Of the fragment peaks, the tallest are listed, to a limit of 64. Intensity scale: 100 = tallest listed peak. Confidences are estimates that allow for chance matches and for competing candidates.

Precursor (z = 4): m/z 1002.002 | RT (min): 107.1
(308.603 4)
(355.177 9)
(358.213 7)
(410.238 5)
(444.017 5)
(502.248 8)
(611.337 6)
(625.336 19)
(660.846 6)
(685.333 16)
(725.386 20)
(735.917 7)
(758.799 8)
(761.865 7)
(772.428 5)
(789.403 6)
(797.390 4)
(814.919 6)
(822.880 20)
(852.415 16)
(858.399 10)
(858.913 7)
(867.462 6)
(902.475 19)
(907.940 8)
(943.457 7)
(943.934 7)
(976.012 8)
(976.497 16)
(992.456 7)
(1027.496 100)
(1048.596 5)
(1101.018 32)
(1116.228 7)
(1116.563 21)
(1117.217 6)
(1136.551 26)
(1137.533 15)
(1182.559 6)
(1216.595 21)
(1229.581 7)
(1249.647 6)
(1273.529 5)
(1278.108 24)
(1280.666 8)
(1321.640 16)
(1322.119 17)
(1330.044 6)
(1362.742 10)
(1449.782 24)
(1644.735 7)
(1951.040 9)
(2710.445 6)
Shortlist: {"PFLPGREPGANLLSPWAFPAAVAPPAGRPETTC[Carbamidomethyl]DVC[Carbamidomethyl]GK selected as M+1": "probable, 90%"}
Modified residues: carbamidomethylation on C33 and carbamidomethylation on C36
Calculated mass: 4002.9873 Da
Explained intensity: 65%
Bond coverage: 12 of 37
Neutral mass: 4003.979 Da (M+1 peak)
Ions assigned:
  1644.735 y15
  822.880 y15(2+)
  858.399 y16(2+)
  907.940 y17(2+)
  943.457 y18(2+)
  1027.496 y20(2+)
  685.333 y20(3+)
  1101.018 y21(2+)
  1136.551 y22(2+)
  1229.581 y23(2+)
  1278.108 y24(2+)
  852.415 y24(3+)
  1321.640 y25(2+)
  358.213 b3
  1249.647 b12
  625.336 b12(2+)
  1362.742 b13
  1449.782 b14
  725.386 b14(2+)
  902.475 b17(2+)
  1951.040 b18
  976.012 b18(2+)
  355.177 int PWA
  410.238 int PAAVA
  502.248 int PWAF

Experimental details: The biological source of the sample is Homo sapiens. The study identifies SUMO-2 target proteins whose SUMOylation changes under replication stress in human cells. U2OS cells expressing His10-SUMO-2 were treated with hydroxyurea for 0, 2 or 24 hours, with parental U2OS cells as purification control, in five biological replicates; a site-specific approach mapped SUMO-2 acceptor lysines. Recorded for this sample: strain: U2OS; extract: His10-SUMO-2 conjugate purification (denaturing). Digested with trypsin. Fragmentation: HCD.